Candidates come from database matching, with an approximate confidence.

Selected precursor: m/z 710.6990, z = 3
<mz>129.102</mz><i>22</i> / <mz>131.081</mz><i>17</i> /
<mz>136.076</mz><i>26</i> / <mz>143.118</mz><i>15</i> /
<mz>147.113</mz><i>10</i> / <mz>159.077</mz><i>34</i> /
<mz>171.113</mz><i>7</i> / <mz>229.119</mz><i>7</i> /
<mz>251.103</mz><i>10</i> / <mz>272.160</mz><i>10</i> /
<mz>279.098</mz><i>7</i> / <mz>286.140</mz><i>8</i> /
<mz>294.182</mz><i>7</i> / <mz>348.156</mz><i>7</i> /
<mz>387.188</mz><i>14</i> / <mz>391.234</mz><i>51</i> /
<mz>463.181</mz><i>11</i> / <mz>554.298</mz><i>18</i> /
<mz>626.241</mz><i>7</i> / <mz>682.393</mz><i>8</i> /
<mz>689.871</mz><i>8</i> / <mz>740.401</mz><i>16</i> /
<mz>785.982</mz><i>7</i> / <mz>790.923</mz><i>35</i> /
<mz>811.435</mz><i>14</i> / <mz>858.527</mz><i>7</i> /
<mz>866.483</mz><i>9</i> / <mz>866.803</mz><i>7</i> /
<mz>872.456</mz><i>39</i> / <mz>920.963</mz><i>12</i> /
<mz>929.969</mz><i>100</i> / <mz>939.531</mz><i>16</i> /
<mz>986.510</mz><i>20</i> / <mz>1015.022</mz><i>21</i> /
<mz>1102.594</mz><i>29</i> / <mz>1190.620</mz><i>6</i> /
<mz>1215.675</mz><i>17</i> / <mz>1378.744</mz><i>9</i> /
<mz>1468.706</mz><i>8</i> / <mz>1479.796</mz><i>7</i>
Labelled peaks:
y_14++	929.969
y_3	391.234
y_13++	872.456
y_12++	790.923
b_2	159.077
y_8	1102.594
imm(Y)	136.076
y_1-H2O	129.102
y_16++	1015.022
y_15++	986.510
y_4	554.298
y_9	1215.675
a_2	131.081
y_7	939.531
y_11++	740.401
internal-GI-CO	143.118
y_6	811.435
b_4	387.188
y_14-H2O++	920.963
y_1	147.113
b_3	272.160
internal-DY-CO	251.103
y_10	1378.744
y_10++	689.871
y_5	682.393
internal-GID	286.140
internal-DY	279.098
internal-GI	171.113
y_2	294.182
internal-ID	229.119
y_11	1479.796
Candidates:
1. TGIDYTTYLYKEKYPFK [0.99]
PTMs: none
Molecular formula: C103H148N20O29
Bonds covered: 16 of 16
Organism: Cellulophaga lytica
Precursor neutral mass: 2129.075 Da

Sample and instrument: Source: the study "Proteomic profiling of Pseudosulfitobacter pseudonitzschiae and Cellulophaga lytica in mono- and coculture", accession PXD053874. The study's record names Cellulophaga lytica and Pseudosulfitobacter pseudonitzschiae. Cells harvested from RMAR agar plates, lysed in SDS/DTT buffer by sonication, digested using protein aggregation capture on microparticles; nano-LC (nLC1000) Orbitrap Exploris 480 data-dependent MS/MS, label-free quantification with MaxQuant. Sample conditions: material: cells from agar colonies; medium: RMAR agar (1.2% agar). Cleavage enzyme: trypsin. Fragmentation was carried out by HCD, with Orbitrap Exploris 480 as the instrument.